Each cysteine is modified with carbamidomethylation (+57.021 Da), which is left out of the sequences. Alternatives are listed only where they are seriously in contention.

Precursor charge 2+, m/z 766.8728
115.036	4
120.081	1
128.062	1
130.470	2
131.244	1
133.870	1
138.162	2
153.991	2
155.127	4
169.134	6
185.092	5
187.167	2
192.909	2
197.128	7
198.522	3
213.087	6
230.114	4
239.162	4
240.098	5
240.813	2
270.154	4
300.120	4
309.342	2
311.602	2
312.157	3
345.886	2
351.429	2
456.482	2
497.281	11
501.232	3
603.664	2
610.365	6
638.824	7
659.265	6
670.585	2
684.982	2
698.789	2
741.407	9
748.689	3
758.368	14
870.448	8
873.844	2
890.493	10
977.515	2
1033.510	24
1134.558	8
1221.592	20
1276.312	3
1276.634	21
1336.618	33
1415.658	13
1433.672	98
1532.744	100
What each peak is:
155.13 → y1 +K[+8.0142]
270.15 → y2 +D
497.28 → y5 +GGL
610.37 → y6 +I
741.41 → y7 +M
870.45 → y8 +E
1033.51 → y9 +Y
1134.56 → y10 +T
1221.59 → y11 +S
1336.62 → y12 +D
1433.67 → y13 +P
197.13 → b2 +VP
312.16 → b3 +D
1415.66 → y13-H2O
169.13 → a2
1532.74 → p
185.09 → internal-PD-CO
213.09 → internal-PD
300.12 → internal-PDS
Best match: VPDSTYEMIGGLDK[+8.0142]
ID confidence: high
Lower-ranked matches: none in contention
Modified residues: a heavy SILAC label on K14 | Chemical formula: C60[13C]6H105N13[15N]2O24S | Theoretical neutral mass: 1531.7320 Da | Precursor error: -0.6 ppm | Cleavages seen: 11 of 13 | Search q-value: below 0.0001 | Source protein: 26S proteasome regulatory subunit 8 (PSMC5, P62195) | Residues: 143-156 | Protein's organism: Homo sapiens | Measured neutral mass: 1531.731 Da | Order taken from the database: G10-L12

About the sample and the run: Organism of origin: Homo sapiens. Experimental condition: strain: Jurkat T cells with heavy-labelled Raji B cells; material: PD-1-OST affinity-purified complexes from cell lysate; extract: Strep-Tactin affinity purification. The peptides come from proteins digested with trypsin. The peptides were measured on Orbitrap Fusion Lumos. Fragment m/z values are singly charged equivalents where a charge could be assigned, and as recorded otherwise.